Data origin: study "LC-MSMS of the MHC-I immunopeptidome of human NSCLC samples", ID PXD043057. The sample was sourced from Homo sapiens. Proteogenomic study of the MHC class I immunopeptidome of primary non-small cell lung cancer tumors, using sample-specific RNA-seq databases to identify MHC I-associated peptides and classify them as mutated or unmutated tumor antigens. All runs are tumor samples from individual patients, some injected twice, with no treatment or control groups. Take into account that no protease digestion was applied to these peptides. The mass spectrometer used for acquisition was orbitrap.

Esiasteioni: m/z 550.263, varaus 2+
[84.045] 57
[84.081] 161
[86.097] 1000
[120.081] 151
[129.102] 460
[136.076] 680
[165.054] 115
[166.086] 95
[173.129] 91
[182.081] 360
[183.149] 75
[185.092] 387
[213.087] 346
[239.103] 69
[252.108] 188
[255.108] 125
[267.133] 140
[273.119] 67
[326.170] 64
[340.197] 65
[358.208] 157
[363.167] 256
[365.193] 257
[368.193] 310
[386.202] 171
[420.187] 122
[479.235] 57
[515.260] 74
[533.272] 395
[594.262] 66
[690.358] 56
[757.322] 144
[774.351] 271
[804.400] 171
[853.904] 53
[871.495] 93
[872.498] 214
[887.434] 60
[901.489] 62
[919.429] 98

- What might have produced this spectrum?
  DPIGGHINNY
Confidence: 0.99
Other contenders: none close

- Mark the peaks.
  86.097: immonium L/I, 136.076: immonium Y, 185.092: a2, 182.081: y1, 213.087: b2, 774.351: y7, 365.193: int(HIN), 252.108: int(GGH), 804.400: b8, 757.322: y7-17, 326.170: b3, 887.434: y8, 479.235: int(HINN), 690.358: b7